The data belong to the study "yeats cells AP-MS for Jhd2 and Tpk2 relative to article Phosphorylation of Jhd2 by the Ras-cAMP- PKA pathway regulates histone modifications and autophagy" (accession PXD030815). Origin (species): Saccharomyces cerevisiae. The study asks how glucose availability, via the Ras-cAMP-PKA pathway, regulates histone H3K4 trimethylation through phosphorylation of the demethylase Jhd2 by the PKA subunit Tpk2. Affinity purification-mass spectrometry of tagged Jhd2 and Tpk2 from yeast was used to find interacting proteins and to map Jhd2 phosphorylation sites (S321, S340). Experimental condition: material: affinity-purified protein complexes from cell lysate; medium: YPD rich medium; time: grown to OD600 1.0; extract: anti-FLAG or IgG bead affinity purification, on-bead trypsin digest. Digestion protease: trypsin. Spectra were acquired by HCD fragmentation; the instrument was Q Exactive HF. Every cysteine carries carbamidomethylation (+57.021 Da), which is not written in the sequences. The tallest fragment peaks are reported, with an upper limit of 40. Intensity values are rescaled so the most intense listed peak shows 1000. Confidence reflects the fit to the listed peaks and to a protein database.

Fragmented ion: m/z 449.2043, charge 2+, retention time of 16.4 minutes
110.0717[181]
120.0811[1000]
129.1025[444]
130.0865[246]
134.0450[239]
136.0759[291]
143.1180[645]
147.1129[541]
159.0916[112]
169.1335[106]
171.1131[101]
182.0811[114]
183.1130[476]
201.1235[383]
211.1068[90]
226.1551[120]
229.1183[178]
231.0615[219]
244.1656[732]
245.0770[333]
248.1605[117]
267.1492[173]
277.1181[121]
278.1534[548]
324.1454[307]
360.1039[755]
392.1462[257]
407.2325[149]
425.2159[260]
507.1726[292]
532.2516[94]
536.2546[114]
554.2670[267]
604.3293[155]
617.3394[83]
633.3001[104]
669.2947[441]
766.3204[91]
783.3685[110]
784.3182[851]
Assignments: [(147.1129, "y1"), (278.1534, "y2"), (554.2670, "y4"), (669.2947, "y5"), (784.3182, "y6"), (229.1183, "b2"), (129.1025, "y1-H2O"), (130.0865, "y1-NH3"), (536.2546, "y4-H2O"), (211.1068, "b2-H2O"), (201.1235, "a2"), (231.0615, "internal-DD"), (245.0770, "internal-DE"), (277.1181, "internal-EF"), (360.1039, "internal-DDE"), (392.1462, "internal-DEF"), (507.1726, "internal-DDEF"), (120.0811, "imm(F)")]
Likeliest peptide: LDDEFMK
Confidence: firm, 99%
Modified residues: none
Chemical formula: C39H60N8O14S
Precursor error: -1.0 ppm
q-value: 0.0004
Protein match: Eukaryotic translation initiation factor 3 subunit C (NIP1, P32497)